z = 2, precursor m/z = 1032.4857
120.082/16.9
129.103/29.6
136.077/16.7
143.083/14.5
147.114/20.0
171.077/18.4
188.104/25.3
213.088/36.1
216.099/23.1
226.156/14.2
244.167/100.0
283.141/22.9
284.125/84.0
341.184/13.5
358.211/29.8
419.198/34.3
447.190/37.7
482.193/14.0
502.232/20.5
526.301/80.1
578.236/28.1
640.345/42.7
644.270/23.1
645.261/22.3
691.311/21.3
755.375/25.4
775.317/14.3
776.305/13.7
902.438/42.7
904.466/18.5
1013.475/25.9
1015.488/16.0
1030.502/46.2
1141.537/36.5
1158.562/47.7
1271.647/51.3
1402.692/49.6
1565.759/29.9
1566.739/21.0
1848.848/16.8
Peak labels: 147.11 = y1 +K, 244.17 = y2 +P, 358.21 = y3 +N, 526.30 = y5 +PA, 640.35 = y6 +N, 755.38 = y7 +D, 902.44 = y8 +F, 1030.50 = y9 +Q, 1158.56 = y10 +Q, 1271.65 = y11 +L, 1402.69 = y12 +M, 1565.76 = y13 +Y, 216.10 = b2 +NT, 129.10 = y1-H2O, 226.16 = y2-H2O, 341.18 = y3-NH3, 1013.48 = y9-NH3, 1141.54 = y10-NH3, 482.19 = b5-NH3, 644.27 = b6-H2O, 645.26 = b6-NH3, 775.32 = b7-H2O, 776.31 = b7-NH3, 188.10 = a2, 213.09 = internal PD, 283.14 = internal NPA, 284.13 = internal PDA, 447.19 = internal PDAY, 578.24 = internal PDAYM, 120.08 = immonium F, 136.08 = immonium Y
Match: NTPDAYMLQQFDNPANPK
Conf.: near certain
Formula: C90H134N24O30S
Calculated mass: 2062.9418 Da
Precursor error: +7.3 ppm
Intensity explained: 85%
Cleavages seen: 13 of 17
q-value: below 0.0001
Measured neutral mass: 2062.957 Da
Residues whose order the peaks leave open: N1-T2, P3-A5, P14-A15

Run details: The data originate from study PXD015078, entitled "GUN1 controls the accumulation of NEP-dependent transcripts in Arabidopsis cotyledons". Sample species: Arabidopsis thaliana. Sample conditions: strain: Col-0; genotype: wild type; material: seedlings (cotyledons); treatment: lincomycin; time: 6 days after sowing; extract: soluble protein fraction. Enzyme used for proteolysis: trypsin. MS/MS acquired on Q Exactive.